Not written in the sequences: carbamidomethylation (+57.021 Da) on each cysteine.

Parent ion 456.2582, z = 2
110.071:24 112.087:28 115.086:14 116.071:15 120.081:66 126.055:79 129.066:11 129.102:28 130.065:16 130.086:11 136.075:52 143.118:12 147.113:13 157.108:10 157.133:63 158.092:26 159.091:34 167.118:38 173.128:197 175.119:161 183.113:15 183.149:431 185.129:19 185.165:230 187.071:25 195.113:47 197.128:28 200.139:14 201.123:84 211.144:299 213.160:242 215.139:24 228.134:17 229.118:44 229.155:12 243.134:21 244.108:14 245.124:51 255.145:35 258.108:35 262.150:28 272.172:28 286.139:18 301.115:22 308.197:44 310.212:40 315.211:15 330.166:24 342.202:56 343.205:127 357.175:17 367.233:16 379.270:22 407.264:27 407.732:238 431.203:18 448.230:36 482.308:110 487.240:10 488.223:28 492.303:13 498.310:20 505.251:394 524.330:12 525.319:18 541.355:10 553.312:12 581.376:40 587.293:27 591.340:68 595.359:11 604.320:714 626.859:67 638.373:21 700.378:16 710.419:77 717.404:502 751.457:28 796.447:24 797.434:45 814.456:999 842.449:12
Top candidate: PPLVGWSR
Assignment confidence: 0.99
PTMs: none; Elemental formula: C43H66N12O10; Explained intensity: 73%; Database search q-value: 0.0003; Protein match: Rhodopsin (RHO, P02699); Neutral mass: 910.502 Da; Order not shown by the fragments: none
Assignments: 175.119 -> y1 | 262.150 -> y2 | 448.230 -> y3 | 505.251 -> y4 | 604.320 -> y5 | 717.404 -> y6 | 814.456 -> y7 | 407.732 -> y7++ | 195.113 -> b2 | 308.197 -> b3 | 407.264 -> b4 | 157.108 -> y1-H2O | 158.092 -> y1-NH3 | 245.124 -> y2-NH3 | 431.203 -> y3-NH3 | 487.240 -> y4-H2O | 488.223 -> y4-NH3 | 587.293 -> y5-NH3 | 700.378 -> y6-NH3 | 796.447 -> y7-H2O | 797.434 -> y7-NH3 | 167.118 -> a2 | 379.270 -> a4 | 183.149 -> internal PL-CO | 185.165 -> internal LV-CO | 211.144 -> internal PL | 213.160 -> internal LV | 244.108 -> internal GW | 310.212 -> internal PLV | 367.233 -> internal PLVG | 553.312 -> internal PLVGW | 112.087 -> Imm-R-NH3 | 159.091 -> Imm-W

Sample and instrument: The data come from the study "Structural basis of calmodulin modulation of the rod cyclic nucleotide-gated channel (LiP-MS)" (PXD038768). This one is from Bos taurus. Rod outer segments in LiP buffer, calmodulin titration, 5 min proteinase K or water, boiled, deoxycholate, TCEP/iodoacetamide, trypsin/Lys-C, C18 cleanup; Easy-nLC 1200 C18 120 min gradient, Orbitrap Exploris 480, 41-window DIA; pooled DDA for library. Recorded for this sample: material: rod outer segment membranes. Proteolytic enzyme: trypsin. Acquired on Orbitrap Exploris 480 with HCD.